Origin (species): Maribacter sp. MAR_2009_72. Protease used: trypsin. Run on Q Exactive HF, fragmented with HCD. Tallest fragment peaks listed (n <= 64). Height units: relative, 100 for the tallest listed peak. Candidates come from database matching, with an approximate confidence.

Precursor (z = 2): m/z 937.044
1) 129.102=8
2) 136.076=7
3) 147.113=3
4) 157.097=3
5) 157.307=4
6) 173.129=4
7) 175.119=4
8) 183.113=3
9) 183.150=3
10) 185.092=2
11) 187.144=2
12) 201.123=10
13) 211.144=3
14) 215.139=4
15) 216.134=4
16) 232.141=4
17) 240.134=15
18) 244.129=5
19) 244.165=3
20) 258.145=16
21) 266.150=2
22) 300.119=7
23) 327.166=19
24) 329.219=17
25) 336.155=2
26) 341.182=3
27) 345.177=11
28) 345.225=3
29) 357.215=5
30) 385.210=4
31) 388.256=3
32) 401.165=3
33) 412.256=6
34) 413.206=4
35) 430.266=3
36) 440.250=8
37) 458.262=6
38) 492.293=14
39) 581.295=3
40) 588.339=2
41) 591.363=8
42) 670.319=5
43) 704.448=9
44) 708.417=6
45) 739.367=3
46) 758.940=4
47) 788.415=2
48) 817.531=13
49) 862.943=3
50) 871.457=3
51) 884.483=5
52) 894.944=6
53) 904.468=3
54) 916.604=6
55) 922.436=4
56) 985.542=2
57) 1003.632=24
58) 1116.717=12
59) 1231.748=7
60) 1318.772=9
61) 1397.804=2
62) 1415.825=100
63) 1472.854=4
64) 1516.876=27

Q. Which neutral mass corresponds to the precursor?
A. It is 1872.073 Da, since (m/z − 1.00728) × 2 gives that value.

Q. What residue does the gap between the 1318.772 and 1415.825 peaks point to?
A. Spacing 97.053 -> proline (P), residue mass 97.053.

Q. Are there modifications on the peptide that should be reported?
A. Nope.

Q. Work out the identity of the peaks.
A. 175.119 [y1 +R]; 232.141 [y2 +G]; 345.225 [y3 +L]; 492.293 [y4 +F]; 591.363 [y5 +V]; 704.448 [y6 +L]; 817.531 [y7 +L]; 916.604 [y8 +V]; 1003.632 [y9 +S]; 1116.717 [y10 +I]; 1231.748 [y11 +D]; 1318.772 [y12 +S]; 1415.825 [y13 +P]; 708.417 [y13++]; 1516.876 [y14 +T]; 758.940 [y14++]; 201.123 [b2 +IS]; 258.145 [b3 +G]; 357.215 [b4 +V]; 458.262 [b5 +T]; 1397.804 [y13-H2O]; 183.113 [b2-H2O]; 240.134 [b3-H2O]; 440.250 [b5-H2O]; 739.367 [b8-H2O]; 173.129 [a2]; 329.219 [a4]; 430.266 [a5]; 129.102 [internal GV-CO]; 157.097 [internal GV]; 185.092 [internal PS]; 244.129 [internal SGV]; 300.119 [internal PSD]; 345.177 [internal SGVT]; 385.210 [internal VTPS]; 401.165 [internal TPSD]; 413.206 [internal PSDI]

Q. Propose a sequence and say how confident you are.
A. ISGVTPSDISVLLVFLGR
Probability correct: 0.99

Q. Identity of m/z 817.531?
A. Assignment for m/z 817.531: y7, i.e. the last 7 residues (LLVFLGR), charge 1+.

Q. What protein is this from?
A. tRNA uridine 5-carboxymethylaminomethyl modification enzyme MnmG (mnmG, A0ABY0UXG2, Maribacter dokdonensis), residues 605 to 622.

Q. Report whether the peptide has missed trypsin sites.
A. None present.